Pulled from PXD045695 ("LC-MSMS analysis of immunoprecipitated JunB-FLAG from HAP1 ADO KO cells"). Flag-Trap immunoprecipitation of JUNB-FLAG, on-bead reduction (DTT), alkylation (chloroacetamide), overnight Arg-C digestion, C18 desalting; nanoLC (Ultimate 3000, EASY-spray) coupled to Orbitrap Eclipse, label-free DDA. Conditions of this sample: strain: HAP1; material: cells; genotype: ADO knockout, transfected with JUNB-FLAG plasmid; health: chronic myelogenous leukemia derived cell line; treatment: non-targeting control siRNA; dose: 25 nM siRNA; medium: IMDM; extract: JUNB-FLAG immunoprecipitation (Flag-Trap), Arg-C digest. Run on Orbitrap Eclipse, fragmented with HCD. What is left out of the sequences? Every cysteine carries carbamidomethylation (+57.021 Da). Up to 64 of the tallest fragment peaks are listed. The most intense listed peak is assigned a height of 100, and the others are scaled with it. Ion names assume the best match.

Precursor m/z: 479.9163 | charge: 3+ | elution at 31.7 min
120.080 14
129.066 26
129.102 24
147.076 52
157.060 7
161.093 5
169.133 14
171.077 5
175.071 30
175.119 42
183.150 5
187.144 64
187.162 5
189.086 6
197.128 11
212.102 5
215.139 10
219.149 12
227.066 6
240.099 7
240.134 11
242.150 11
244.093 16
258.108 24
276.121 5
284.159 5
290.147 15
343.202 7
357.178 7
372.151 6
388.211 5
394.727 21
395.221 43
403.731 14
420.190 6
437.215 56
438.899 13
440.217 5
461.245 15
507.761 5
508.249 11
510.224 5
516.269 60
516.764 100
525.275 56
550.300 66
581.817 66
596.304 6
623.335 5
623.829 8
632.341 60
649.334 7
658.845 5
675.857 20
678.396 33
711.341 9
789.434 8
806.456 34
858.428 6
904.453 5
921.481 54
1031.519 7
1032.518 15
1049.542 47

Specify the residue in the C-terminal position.
R, that is, arginine.

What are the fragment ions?
175.119,y1
290.147,y2
437.215,y3
550.300,y4
678.396,y5
806.456,y6
403.731,y6(2+)
921.481,y7
461.245,y7(2+)
1049.542,y8
525.275,y8(2+)
581.817,y9(2+)
388.211,y9(3+)
632.341,y10(2+)
675.857,y11(2+)
175.071,b2
276.121,b3
420.190,y3-17
789.434,y6-17
394.727,y6-18(2+)
395.221,y6-17(2+)
904.453,y7-17
1032.518,y8-17
516.269,y8-18(2+)
516.764,y8-17(2+)
623.335,y10-18(2+)
623.829,y10-17(2+)
157.060,b2-18
258.108,b3-18
147.076,a2
161.093,internal ST-28
171.077,internal ST-18
187.144,internal TI-28
189.086,internal ST
197.128,internal TI-18
215.139,internal TI
242.150,internal IQ
244.093,internal QD
357.178,internal IQD
372.151,internal QDQ
120.080,imm(F)

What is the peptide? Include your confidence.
{"SSTIQDQKLFDR": 0.99}